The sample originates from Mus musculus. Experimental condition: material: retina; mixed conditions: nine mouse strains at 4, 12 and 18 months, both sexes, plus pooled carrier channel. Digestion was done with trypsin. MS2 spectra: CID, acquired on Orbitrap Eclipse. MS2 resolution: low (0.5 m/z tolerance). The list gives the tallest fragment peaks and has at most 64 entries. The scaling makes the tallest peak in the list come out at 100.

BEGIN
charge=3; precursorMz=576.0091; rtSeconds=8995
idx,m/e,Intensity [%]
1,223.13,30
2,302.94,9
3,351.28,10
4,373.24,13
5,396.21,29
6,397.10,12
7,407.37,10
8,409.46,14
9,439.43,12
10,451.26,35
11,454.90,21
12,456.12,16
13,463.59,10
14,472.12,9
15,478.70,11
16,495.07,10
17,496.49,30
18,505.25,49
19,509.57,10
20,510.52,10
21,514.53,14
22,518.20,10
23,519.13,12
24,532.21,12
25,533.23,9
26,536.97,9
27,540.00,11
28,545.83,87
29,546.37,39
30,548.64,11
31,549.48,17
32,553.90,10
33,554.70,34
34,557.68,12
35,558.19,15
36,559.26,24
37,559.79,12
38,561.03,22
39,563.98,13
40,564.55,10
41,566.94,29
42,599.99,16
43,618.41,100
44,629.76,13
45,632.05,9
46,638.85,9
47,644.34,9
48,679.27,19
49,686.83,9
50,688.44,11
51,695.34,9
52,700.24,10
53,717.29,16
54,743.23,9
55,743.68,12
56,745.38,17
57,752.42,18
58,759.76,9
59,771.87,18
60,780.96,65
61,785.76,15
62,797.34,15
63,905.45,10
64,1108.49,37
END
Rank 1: [+304.2071]-TLLLYTVPAVQGF, 90%
Modifications: a TMTpro tag on the N-terminus
Formula: C77[13C]7H133N15[15N]2O21
Monoisotopic mass: 1725.0037 Da
Mass error: +1.0 ppm
Cleavages seen: 8 of 12
Protein: Serine/threonine-protein kinase mTOR (Mtor, Q9JLN9)
Location: 1876-1888
Organism: Mus musculus
Order not shown by the fragments: T1-L2, Y5-T6, P8-A9
Peak annotations:
y2 +GF	223.13
y3 +Q	351.28
y6 +PAV	618.41
y7 +V	717.29
b2 +[+304.2071]-TL	519.13
b4 +LL	745.38
b6(2+) +YT	505.25
b7 +V	1108.49
b7(2+)	554.70
b9(2+) +PA	638.85
b10(2+) +V	688.44
b11(2+) +Q	752.42
b12(2+) +G	780.96
b6-H2O(2+)	496.49
b7-H2O(2+)	545.83